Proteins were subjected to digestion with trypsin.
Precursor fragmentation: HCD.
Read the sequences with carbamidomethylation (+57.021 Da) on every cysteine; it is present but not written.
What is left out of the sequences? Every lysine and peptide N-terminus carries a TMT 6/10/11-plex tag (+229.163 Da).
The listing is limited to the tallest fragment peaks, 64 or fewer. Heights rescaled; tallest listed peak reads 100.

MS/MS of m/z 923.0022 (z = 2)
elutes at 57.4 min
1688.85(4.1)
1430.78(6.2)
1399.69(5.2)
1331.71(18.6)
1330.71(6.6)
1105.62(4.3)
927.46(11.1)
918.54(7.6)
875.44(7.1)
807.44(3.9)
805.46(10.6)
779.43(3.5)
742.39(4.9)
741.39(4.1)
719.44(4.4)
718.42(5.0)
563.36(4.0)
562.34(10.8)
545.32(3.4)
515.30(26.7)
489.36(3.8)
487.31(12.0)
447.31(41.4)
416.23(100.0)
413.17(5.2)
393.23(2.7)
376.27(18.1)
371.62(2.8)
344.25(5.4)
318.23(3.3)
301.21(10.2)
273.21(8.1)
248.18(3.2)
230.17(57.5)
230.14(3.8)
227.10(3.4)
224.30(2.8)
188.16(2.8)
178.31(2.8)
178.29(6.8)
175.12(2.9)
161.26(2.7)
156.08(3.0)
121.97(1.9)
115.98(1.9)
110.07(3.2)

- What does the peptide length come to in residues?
  14 residues in total.

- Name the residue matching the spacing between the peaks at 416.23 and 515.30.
  Here the gap is 99.07, a match for valine (V) with its residue mass of 99.07.

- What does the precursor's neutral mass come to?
  First m/z − 1.00728, then × 2: 1843.990 Da.

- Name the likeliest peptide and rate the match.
  ADVPEADLSGVDAK
Confidence in the match: 0.99

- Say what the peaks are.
  227.10 int(PE); 230.17 tag ion; 273.21 a1; 301.21 b1; 376.27 y1; 413.17 int(PEAD); 416.23 b2; 447.31 y2; 487.31 a3; 515.30 b3; 545.32 y3-NH3; 562.34 y3; 718.42 y5; 741.39 b5; 805.46 y6; 918.54 y7; 927.46 b7; 1330.71 y11

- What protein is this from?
  SWI/SNF-related matrix-associated actin-dependent regulator of chromatin subfamily A-like protein 1 (Smarcal1, Q8BJL0, Mus musculus), residues 377 to 390.

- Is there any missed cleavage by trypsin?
  No missed sites.

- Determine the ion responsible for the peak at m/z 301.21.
  m/z: 301.21 | Ion: b1 | Description: the first residue (A), charge 1+

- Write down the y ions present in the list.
  y1, y2, y3, y5, y6, y7 and y11.